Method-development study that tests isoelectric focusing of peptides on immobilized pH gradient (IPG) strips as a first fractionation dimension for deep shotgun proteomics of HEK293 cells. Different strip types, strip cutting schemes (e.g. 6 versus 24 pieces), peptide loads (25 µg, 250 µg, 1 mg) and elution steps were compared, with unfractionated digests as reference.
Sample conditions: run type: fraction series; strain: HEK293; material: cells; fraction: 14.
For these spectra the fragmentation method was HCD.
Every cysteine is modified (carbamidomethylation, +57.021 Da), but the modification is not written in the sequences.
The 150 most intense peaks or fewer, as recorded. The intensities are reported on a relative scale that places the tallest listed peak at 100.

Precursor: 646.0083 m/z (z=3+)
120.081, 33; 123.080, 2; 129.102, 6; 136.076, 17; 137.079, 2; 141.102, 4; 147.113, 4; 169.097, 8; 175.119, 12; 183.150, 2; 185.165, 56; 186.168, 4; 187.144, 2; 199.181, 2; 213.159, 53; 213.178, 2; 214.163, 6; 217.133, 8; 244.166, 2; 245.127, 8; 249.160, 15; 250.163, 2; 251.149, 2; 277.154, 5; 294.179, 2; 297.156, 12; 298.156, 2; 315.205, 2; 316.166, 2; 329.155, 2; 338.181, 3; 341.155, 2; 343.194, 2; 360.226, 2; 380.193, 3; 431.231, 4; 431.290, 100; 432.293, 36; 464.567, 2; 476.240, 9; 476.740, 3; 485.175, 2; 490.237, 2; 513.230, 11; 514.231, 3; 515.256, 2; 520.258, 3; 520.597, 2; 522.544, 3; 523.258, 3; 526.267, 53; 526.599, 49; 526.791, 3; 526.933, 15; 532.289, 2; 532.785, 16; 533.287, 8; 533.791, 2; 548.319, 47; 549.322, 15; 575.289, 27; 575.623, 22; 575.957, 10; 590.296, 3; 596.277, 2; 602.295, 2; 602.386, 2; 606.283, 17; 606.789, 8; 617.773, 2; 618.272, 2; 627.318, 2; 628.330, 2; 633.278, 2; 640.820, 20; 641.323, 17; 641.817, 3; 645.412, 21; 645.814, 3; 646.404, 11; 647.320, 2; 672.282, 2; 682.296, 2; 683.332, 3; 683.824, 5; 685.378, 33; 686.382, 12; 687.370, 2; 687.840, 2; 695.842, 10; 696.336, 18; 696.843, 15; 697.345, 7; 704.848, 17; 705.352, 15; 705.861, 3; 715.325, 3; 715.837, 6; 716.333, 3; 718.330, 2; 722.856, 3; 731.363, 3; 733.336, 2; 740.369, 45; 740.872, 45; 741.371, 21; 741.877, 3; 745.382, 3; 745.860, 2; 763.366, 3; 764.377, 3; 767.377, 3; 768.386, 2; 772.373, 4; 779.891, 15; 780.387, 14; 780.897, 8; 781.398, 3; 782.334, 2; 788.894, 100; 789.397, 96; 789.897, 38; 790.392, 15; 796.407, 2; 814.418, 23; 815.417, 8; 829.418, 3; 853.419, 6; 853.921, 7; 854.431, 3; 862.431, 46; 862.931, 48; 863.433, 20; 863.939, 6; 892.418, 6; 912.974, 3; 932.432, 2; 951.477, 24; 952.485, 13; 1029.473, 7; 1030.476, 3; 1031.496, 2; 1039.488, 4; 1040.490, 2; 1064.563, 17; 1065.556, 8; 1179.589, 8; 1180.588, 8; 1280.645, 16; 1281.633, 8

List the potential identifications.
LVFPAQTDLHEHPLYR (prob. 99%)

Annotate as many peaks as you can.
175.119 [y1], 338.181 [y2], 548.319 [y4], 685.378 [y5], 343.194 [y5(2+)], 814.418 [y6], 951.477 [y7], 476.240 [y7(2+)], 1064.563 [y8], 532.785 [y8(2+)], 1179.589 [y9], 590.296 [y9(2+)], 1280.645 [y10], 640.820 [y10(2+)], 704.848 [y11(2+)], 740.369 [y12(2+)], 788.894 [y13(2+)], 526.267 [y13(3+)], 862.431 [y14(2+)], 575.289 [y14(3+)], 213.159 [b2], 360.226 [b3], 796.407 [y6-H2O], 695.842 [y11-H2O(2+)], 696.336 [y11-NH3(2+)], 731.363 [y12-H2O(2+)], 779.891 [y13-H2O(2+)], 853.419 [y14-H2O(2+)], 185.165 [a2], 141.102 [internal PA-CO], 169.097 [internal PA], 217.133 [internal FP-CO], 245.127 [internal FP], 249.160 [internal LY-CO], 251.149 [internal LH], 277.154 [internal LY], 297.156 [internal PAQ], 316.166 [internal FPA], 380.193 [internal LHE], 513.230 [internal PAQTD], 120.081 [Imm-F], 136.076 [Imm-Y], 137.079 [Imm-Y M+1], 186.168 [a2 M+1], 214.163 [b2 M+1], 250.163 [internal LY-CO M+1], 476.740 [y7(2+) M+1], 514.231 [internal PAQTD M+1], 526.599 [y13(3+) M+1], 526.933 [y13(3+) M+2], 533.287 [y8(2+) M+1], 533.791 [y8(2+) M+2], 549.322 [y4 M+1], 575.623 [y14(3+) M+1], 575.957 [y14(3+) M+2], 641.323 [y10(2+) M+1], 686.382 [y5 M+1], 696.843 [y11-NH3(2+) M+1], 697.345 [y11-NH3(2+) M+2], 705.352 [y11(2+) M+1], 740.872 [y12(2+) M+1], 741.371 [y12(2+) M+2], 741.877 [y12(2+) M+3], 780.387 [y13-H2O(2+) M+1], 789.397 [y13(2+) M+1], 789.897 [y13(2+) M+2], 790.392 [y13(2+) M+3], 815.417 [y6 M+1], 853.921 [y14-H2O(2+) M+1], 862.931 [y14(2+) M+1], 863.433 [y14(2+) M+2], 863.939 [y14(2+) M+3], 952.485 [y7 M+1], 1180.588 [y9 M+1]